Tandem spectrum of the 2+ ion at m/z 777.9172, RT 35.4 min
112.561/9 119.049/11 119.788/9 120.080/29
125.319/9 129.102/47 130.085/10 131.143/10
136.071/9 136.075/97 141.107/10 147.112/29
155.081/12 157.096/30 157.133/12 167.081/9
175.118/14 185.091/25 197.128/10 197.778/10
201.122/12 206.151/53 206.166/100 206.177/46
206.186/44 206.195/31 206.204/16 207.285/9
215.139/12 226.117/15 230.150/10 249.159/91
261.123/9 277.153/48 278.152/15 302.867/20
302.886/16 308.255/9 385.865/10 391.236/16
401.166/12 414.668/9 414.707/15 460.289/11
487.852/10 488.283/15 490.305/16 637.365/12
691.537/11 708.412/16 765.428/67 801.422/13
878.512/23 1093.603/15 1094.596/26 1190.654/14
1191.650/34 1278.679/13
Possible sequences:
1) LYSPSQIGAFVLMK selected as M+1: 0.50
2) LYSPSQ(+0.98)IGAFVLMK: 0.35
3) something unlisted: 0.15
The 1 Da shift has two readings: isotope or deamidation.
Organism: Mus musculus
Fragment annotation (best match):
120.080,imm(F)
129.102,y1-H2O
130.085,y1-NH3
136.075,imm(Y)
147.112,y1
249.159,a2
261.123,y2-NH3
277.153,b2
278.152,y2
391.236,y3
490.305,y4
637.365,y5
708.412,y6
765.428,y7
878.512,y8
1093.603,y10
1190.654,y11
1191.650,y11 13C

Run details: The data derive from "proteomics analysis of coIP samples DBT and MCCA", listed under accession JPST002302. This sample is of Mus musculus origin. enzyme=trypsin. Fragmentation: HCD; instrument: Q Exactive.